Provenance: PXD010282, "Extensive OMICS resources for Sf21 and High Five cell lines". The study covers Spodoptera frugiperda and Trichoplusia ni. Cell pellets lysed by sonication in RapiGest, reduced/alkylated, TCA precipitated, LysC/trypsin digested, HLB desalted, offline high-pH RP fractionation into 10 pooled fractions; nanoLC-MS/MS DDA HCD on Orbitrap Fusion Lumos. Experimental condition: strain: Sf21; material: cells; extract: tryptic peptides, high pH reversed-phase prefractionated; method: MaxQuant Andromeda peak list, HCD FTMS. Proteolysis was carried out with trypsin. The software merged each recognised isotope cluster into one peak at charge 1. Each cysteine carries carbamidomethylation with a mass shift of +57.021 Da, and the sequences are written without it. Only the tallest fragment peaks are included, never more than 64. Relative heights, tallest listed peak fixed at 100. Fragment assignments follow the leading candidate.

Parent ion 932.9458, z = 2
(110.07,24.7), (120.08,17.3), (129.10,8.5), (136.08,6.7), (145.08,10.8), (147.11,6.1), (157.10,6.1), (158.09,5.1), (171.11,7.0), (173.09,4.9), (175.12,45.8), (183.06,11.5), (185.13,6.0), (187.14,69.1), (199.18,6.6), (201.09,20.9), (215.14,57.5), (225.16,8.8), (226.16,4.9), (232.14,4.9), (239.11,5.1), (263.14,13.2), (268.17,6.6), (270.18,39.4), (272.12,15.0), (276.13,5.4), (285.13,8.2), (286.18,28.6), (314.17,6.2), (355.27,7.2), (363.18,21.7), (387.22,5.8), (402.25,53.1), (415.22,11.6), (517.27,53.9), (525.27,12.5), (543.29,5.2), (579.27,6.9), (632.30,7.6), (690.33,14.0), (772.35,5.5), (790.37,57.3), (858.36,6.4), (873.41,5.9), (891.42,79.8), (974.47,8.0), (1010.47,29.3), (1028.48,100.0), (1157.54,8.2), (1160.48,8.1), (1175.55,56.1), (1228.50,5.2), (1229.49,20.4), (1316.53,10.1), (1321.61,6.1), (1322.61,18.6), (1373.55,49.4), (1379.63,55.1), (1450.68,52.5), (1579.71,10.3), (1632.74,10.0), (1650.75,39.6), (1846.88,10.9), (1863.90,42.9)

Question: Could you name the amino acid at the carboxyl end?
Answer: Arginine (R)

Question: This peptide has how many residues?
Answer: Peptide length = 17 residues.

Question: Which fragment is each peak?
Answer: 175.12: y1 | 402.25: y3 | 517.27: y4 | 632.30: y5 | 790.37: y7 | 891.42: y8 | 1028.48: y9 | 1175.55: y10 | 1322.61: y11 | 1379.63: y12 | 1450.68: y13 | 1579.71: y14 | 1650.75: y15 | 215.14: b2 | 286.18: b3 | 415.22: b4 | 974.47: b9 | 158.09: y1-NH3 | 873.41: y8-H2O | 1010.47: y9-H2O | 1157.54: y10-H2O | 579.27: y10-H2O²⁺ | 1632.74: y15-H2O | 268.17: b3-H2O | 525.27: b6-H2O | 187.14: a2 | 387.22: a4 | 173.09: internal AE-CO | 185.13: internal LA | 201.09: internal AE | 239.11: internal HT | 272.12: internal AEA | 276.13: internal AGF | 285.13: internal FH | 314.17: internal LAE | 110.07: imm. H | 120.08: imm. F

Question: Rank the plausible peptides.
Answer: TLAEAGFFHTGTDDQVR
Certainty: 99%

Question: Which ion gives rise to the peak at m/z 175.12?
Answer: The ion observed at m/z 175.12 is y1. It represents the last residue (R), charge 1+.

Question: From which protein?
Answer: SFRICE_002690 (SFRICE_002690, A0A2H1VF62, Spodoptera frugiperda), residues 299 to 315; number of other genes with the same peptide: 1.